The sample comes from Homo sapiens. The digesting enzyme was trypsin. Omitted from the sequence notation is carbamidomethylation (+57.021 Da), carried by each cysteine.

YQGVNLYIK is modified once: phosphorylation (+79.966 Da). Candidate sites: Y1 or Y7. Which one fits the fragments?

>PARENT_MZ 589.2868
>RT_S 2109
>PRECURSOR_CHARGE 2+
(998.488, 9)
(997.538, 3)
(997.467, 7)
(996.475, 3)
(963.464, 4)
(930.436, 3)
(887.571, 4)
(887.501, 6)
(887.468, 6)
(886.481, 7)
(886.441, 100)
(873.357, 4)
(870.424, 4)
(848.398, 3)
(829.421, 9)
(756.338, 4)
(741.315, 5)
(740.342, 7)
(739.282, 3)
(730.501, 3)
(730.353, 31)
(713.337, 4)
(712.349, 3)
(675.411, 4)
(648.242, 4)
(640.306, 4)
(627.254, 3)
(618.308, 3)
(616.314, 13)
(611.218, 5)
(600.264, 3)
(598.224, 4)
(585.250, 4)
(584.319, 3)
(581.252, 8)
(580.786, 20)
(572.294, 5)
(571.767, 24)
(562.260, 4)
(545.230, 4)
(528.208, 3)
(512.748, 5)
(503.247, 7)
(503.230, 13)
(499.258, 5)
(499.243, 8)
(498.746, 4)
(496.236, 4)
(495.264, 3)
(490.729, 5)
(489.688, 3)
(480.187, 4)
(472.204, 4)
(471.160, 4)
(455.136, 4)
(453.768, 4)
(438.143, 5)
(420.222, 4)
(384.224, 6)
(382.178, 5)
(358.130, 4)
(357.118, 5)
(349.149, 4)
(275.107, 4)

y3 at 503.230, y5 at 730.353 and y7 at 886.441: consistent with Y7, not with Y1. Y7 is the site: YQGVNLY[Phospho]IK.

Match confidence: firm, 99%
Ion assignments:
275.11: b2-NH3
349.15: b3
357.12: int LY[Phospho]
384.22: int GVNL
471.16: int NLY[Phospho]
499.24: y8-NH3 2+
503.23: y3
545.23: b5-NH3
562.26: b5
616.31: y4
713.34: y5-NH3
730.35: y5
829.42: y6
886.44: y7
997.47: y8-NH3